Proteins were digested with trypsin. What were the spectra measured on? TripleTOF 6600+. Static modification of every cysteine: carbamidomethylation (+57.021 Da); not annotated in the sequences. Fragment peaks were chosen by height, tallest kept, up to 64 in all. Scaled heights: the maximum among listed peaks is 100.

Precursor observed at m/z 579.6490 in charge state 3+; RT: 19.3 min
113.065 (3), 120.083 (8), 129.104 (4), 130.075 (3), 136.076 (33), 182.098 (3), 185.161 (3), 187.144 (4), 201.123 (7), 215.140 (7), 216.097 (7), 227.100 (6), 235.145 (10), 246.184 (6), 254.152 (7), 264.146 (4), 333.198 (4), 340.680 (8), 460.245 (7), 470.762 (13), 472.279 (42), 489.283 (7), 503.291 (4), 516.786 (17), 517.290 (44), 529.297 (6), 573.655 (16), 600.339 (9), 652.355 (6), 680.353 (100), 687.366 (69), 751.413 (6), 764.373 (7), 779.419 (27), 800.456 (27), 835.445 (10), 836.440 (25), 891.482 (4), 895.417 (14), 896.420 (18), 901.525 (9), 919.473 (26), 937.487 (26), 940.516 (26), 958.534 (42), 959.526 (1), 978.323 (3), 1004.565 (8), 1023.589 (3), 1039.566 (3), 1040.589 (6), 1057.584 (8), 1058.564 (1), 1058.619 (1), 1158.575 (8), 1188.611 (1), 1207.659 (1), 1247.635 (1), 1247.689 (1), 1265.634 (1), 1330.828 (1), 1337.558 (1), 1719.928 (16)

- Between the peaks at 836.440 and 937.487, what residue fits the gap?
  Gap of 101.047 observed, consistent with residue mass 101.048 for threonine (T).

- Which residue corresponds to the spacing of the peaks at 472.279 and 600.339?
  The observed gap, 128.060, agrees with the residue mass of glutamine (Q), 128.059.

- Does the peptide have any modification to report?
  No modification to report.

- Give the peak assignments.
  120.083 (imm F), 129.104 (y1-H2O), 136.076 (imm Y), 187.144 (internal TL-CO), 201.123 (internal LS), 215.140 (internal TL), 216.097 (internal SQ), 246.184 (y2), 333.198 (a3), 340.680 (b6++), 460.245 (b9-H2O++), 470.762 (y9-H2O++), 472.279 (y4), 516.786 (b10-H2O++), 517.290 (b5), 529.297 (y10++), 573.655 (precursor-H2O+++), 600.339 (y5), 652.355 (a6), 680.353 (b6), 687.366 (y6), 779.419 (b7), 800.456 (y7), 836.440 (b8), 919.473 (b9-H2O), 937.487 (b9), 940.516 (y9-H2O), 958.534 (y9), 1039.566 (y10-H2O), 1057.584 (y10), 1247.635 (b12-H2O)

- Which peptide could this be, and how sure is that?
  RFGGVYVGTLSQPEVK
Match probability: 99%

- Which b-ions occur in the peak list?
  b5, b6, b7, b8 and b9.